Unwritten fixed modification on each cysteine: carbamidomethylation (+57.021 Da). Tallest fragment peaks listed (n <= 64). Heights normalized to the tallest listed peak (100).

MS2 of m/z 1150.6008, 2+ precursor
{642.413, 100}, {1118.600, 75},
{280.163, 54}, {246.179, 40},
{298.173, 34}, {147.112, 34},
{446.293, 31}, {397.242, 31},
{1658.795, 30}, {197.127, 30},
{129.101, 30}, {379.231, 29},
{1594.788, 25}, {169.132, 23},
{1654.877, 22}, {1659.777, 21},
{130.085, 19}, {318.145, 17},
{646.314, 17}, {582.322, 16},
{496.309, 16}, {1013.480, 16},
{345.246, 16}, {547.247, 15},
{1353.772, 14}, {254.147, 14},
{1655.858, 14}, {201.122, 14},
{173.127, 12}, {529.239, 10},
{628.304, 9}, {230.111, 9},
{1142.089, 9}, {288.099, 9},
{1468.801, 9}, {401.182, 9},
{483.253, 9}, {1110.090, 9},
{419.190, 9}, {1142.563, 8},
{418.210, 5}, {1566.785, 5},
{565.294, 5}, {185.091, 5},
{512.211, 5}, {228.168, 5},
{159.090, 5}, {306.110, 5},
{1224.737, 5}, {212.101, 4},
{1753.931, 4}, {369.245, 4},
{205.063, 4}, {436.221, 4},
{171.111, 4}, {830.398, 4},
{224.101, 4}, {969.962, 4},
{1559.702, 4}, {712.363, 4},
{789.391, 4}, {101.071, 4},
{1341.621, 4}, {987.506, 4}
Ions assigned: 147.112 -> y1, 246.179 -> y2, 345.246 -> y3, 446.293 -> y4, 642.413 -> y6, 1224.737 -> y11, 1353.772 -> y12, 1468.801 -> y13, 1654.877 -> y14, 1753.931 -> y15, 171.111 -> b2, 318.145 -> b3, 419.190 -> b4, 547.247 -> b5, 646.314 -> b6, 1559.702 -> b13, 1658.795 -> b14, 129.101 -> y1-H2O, 130.085 -> y1-NH3, 228.168 -> y2-H2O, 254.147 -> b3-CH4SO, 401.182 -> b4-H2O, 483.253 -> b5-CH4SO, 529.239 -> b5-H2O, 582.322 -> b6-CH4SO, 628.304 -> b6-H2O, 1594.788 -> b14-CH4SO, 969.962 -> b17-NH3++, 1118.600 -> parent-CH4SO++, 1142.089 -> parent-NH3++, 169.132 -> int(VP-CO), 173.127 -> int(VT-CO), 197.127 -> int(VP), 201.122 -> int(VT), 205.063 -> int(GM(+15.99)), 212.101 -> int(TQ-H2O), 230.111 -> int(TQ), 280.163 -> int(PVT-H2O), 288.099 -> int(GM(+15.99)T-H2O), 298.173 -> int(PVT), 306.110 -> int(GM(+15.99)T), 397.242 -> int(VPVT), 496.309 -> int(PVTVV), 101.071 -> Q immonium, 159.090 -> W immonium
Proposed sequence: LGM(+15.99)TQVWDENNRVVPVTVVK - 99%
Molecular formula: C101H166N28O31S | Explained intensity: 85% | Backbone bonds with an ion: 14 of 19 | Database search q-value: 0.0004 | Protein's organism: Streptomyces coelicolor | Neutral mass: 2299.187 Da | Residues whose order the peaks leave open: L1-G2, N10-V13, P15-V16

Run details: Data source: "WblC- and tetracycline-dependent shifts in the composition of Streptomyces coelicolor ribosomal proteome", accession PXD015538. Derived from Streptomyces coelicolor A3(2). Sample details: strain: A3(2); material: 70S ribosome fraction; genotype: wblC deletion mutant; treatment: tetracycline; dose: 0.25 µg/ml; time: 2 h. Protein cleavage by trypsin. The spectra come from Q Exactive, and fragmentation was by HCD.